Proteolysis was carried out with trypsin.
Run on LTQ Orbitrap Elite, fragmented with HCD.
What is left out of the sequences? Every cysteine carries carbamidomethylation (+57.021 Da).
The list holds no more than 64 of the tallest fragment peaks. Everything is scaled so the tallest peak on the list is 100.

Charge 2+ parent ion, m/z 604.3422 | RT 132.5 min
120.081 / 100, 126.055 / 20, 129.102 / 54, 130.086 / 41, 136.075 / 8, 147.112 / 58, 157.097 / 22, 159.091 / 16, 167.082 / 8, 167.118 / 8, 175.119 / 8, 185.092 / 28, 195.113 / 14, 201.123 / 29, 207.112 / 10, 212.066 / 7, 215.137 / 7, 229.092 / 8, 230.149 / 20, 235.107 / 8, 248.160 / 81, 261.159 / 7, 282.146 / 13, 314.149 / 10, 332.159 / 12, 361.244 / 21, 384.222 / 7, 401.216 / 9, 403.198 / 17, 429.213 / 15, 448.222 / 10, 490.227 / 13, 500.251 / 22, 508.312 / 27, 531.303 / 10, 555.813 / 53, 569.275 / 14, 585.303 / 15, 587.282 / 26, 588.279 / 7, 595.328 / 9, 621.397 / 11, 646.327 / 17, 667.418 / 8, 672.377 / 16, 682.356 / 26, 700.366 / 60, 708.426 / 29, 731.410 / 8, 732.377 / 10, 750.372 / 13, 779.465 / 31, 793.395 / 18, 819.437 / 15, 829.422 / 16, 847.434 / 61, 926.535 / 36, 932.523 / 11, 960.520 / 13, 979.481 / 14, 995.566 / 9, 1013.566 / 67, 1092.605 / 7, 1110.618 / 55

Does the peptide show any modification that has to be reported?
None to report.

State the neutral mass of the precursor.
Computed: 1206.670 Da. Method: (m/z − 1.00728) × 2.

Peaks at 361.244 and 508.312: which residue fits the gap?
The match is phenylalanine (F): gap 147.068, residue mass 147.068.

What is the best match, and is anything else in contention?
PPSFASIFLTK
How sure: 99%

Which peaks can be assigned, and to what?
{"Imm-F": 120.081, "y1-H2O": 129.102, "y1-NH3": 130.086, "y1": 147.112, "int(PS-CO)": 157.097, "int(PS-H2O)": 167.082, "a2": 167.118, "int(PS)": 185.092, "b2": 195.113, "int(SI)": 201.123, "int(SF-CO)": 207.112, "int(LT)": 215.137, "y2-H2O": 230.149, "int(SF)": 235.107, "y2": 248.160, "int(IF)": 261.159, "b3": 282.146, "int(PSF-H2O)": 314.149, "int(PSF)": 332.159, "y3": 361.244, "a4": 401.216, "int(PSFA)": 403.198, "b4": 429.213, "int(PSFAS)": 490.227, "b5": 500.251, "y4": 508.312, "y10 2+": 555.813, "b6-H2O": 569.275, "b6": 587.282, "y5": 621.397, "b7-H2O": 682.356, "b7": 700.366, "y6": 708.426, "y7": 779.465, "a8": 819.437, "b8-H2O": 829.422, "b8": 847.434, "y8": 926.535, "a9": 932.523, "b9": 960.520, "y9": 1013.566, "y10-H2O": 1092.605, "y10": 1110.618}